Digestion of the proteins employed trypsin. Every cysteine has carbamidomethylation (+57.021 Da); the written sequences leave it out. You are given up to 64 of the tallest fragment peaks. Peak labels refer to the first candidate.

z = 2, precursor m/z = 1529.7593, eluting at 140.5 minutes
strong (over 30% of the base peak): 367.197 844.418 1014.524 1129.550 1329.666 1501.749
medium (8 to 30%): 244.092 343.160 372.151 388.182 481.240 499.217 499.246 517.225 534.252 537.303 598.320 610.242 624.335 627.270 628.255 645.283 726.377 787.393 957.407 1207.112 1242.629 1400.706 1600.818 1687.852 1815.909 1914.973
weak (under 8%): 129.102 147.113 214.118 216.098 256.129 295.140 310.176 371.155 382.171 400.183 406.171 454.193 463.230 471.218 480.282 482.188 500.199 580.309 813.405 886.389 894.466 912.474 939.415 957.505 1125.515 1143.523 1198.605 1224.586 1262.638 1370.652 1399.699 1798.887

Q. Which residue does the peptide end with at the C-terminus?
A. It is lysine (K).

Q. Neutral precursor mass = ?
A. From (m/z − 1.00728) × 2 we get 3057.504 Da.

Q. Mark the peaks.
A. y10 at 1014.52, y8 at 844.42, y3 at 367.20, y6 at 624.34, b5 at 517.23, internal-NEQ at 372.15, b6 at 645.28, y5 at 537.30, b6-17 at 628.26, b6-18 at 627.27, y7 at 787.39, internal-NE at 244.09, b5-18 at 499.22, internal-VNE at 343.16, b4 at 388.18, y18-18 at 1798.89, y25-18(2+) at 1198.61, b12-18 at 1125.52, y9 at 957.51, b5-17 at 500.20, b3-18 at 256.13, b10-18 at 939.42, b12 at 1143.52, b9 at 886.39, y1 at 147.11, internal-PGSAS at 400.18, y26-18(2+) at 1262.64, b13-18 at 1224.59, internal-VNEQ at 471.22, b14 at 1370.65, internal-VN at 214.12, y2 at 310.18, internal-QS at 216.10, y1-18 at 129.10, y4 at 480.28, b4-17 at 371.16

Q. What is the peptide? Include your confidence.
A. {"SSVNEQPGSASVVQSVSSSLNGIGYSGIGYK": "99%"}

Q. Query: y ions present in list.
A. y1, y2, y3, y4, y5, y6, y7, y8, y9 and y10.

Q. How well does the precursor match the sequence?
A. The m/z should be 1529.7518 in theory, so the error is +4.9 ppm.

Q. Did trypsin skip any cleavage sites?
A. Missed sites: 0.

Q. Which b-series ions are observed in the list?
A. b4, b5, b6, b9, b12 and b14.